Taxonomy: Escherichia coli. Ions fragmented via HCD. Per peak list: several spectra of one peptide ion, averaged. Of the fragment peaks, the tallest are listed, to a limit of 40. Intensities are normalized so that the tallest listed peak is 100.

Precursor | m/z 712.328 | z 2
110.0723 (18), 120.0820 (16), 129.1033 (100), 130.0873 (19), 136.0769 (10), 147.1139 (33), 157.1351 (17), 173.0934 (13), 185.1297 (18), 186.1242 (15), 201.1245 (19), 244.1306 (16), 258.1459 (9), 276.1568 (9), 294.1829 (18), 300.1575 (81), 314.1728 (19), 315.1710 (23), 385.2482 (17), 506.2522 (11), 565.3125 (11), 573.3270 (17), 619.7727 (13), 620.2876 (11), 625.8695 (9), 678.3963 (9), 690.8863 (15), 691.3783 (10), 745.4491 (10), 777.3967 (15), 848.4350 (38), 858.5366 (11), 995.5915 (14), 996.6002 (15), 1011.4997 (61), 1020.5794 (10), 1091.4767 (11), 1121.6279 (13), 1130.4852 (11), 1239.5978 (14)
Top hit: GKFGPHEDMMFK 90%
Modifications: none
Molecular formula: C64H94N16O17S2
Share of listed intensity explained: 32%
Bond coverage: 4 of 11
Order taken from the database: G1-K2, G4-M10
Assignments: y1-H2O 129.10; y1 147.11; y1-NH3 130.09; y2 294.18; Imm-H 110.07; Imm-F 120.08; b2 186.12; y10++ 619.77; y9 1091.48; b10 1130.49